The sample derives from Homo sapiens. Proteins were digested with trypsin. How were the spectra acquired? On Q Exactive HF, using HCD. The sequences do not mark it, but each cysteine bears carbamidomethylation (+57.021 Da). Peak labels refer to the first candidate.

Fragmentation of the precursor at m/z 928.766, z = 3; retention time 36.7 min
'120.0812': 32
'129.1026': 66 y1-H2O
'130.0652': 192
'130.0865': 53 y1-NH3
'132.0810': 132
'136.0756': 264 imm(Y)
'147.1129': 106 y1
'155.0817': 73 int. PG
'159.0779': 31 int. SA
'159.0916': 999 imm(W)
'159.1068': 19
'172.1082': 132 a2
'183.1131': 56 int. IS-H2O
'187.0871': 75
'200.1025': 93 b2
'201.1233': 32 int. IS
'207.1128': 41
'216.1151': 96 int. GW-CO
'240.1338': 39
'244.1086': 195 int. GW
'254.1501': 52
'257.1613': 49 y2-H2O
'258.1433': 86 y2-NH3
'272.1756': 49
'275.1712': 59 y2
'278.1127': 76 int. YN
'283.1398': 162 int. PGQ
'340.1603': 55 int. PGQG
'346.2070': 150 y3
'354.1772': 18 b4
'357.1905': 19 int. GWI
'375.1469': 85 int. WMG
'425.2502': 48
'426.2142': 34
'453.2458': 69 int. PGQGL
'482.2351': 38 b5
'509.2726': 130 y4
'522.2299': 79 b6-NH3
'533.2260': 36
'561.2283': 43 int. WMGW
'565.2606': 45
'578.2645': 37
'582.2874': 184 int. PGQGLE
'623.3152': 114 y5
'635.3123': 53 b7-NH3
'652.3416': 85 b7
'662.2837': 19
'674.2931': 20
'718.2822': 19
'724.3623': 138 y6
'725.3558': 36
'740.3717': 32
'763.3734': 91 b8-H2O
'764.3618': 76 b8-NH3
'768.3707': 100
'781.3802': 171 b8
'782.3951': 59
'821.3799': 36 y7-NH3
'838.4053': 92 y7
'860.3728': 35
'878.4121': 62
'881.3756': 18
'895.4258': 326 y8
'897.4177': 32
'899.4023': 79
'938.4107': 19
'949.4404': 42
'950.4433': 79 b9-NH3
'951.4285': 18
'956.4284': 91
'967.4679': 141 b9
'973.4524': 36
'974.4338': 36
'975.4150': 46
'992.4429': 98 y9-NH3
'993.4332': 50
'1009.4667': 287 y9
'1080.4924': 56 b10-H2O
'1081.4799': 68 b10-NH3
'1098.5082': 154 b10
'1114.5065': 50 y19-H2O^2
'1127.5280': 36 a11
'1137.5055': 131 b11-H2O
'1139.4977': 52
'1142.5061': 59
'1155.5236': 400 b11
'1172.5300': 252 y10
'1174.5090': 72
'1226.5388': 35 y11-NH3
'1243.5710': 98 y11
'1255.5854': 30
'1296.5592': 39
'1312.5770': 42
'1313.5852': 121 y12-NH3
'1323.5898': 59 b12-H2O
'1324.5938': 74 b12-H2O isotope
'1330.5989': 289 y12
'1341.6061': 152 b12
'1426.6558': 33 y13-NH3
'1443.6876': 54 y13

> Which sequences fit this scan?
{"QAPGQGLEWMGWISAYNGNTNYAQK": "99%"}

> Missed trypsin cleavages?
None.

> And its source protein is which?
Immunoglobulin heavy variable 1-18 (IGHV1-18, A0A0C4DH31), residues 58 to 82.

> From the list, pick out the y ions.
y1, y2, y3, y4, y5, y6, y7, y8, y9, y10, y11, y12 and y13.

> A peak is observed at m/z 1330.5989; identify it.
For m/z 1330.5989, the assignment is y12: the last 12 residues (SAYNGNTNYAQK), charge 1+.